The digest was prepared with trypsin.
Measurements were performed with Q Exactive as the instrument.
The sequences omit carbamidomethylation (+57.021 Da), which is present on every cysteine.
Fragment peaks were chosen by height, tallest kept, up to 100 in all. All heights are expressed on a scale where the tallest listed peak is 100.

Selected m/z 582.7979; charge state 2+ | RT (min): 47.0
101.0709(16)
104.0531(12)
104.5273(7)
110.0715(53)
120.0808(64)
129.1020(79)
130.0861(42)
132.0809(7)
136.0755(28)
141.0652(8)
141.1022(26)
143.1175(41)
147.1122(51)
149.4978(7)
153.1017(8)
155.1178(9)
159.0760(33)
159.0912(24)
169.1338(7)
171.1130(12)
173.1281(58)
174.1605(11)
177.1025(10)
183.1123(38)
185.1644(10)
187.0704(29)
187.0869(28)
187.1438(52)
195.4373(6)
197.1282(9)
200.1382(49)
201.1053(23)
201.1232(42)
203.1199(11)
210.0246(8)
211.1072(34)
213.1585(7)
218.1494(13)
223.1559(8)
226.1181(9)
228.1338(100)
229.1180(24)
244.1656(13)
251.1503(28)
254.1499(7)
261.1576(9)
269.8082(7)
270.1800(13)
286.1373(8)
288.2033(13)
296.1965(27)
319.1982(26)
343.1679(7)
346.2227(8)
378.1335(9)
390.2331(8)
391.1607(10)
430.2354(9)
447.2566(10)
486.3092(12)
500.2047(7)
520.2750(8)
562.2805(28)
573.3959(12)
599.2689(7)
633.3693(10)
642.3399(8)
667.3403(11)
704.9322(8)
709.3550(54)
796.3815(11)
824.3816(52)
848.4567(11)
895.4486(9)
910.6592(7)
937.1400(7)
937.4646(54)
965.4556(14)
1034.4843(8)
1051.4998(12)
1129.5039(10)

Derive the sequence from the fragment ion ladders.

The uncharged mass of the precursor at m/z 582.7979 (2+) is 1163.581 Da.

Series: y; read from: C-terminus; start: water plus a proton (19.018):
y1 147.1122: +128.0944 = K
y2 218.1494: +71.0372 = A
y3 319.1982: +101.0488 = T
y4 447.2566: +128.0584 = Q
y5 562.2805: +115.0239 = D
y6 709.3550: +147.0745 = F
y7 824.3816: +115.0266 = D
y8 937.4646: +113.0830 = L/I
y9 1051.4998: +114.0352 = N
Last y ion to whole peptide (MH+): 113.09 = L/I

It matches INLDFDQTAK, which is 1163.582 Da by calculation. The steps do not tell L from I, so the letters chosen there are not shown by the ladders.

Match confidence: firm, 99%
Assigned peaks: [(147.1122, "y_1"), (218.1494, "y_2"), (319.1982, "y_3"), (447.2566, "y_4"), (562.2805, "y_5"), (709.3550, "y_6"), (824.3816, "y_7"), (937.4646, "y_8"), (1051.4998, "y_9"), (228.1338, "b_2"), (129.1020, "y_1-H2O"), (130.0861, "y_1-NH3"), (201.1232, "y_2-NH3"), (430.2354, "y_4-NH3"), (1034.4843, "y_9-NH3"), (211.1072, "b_2-NH3"), (200.1382, "a_2"), (391.1607, "internal-FDQ"), (101.0709, "imm. Q"), (120.0808, "imm. F")]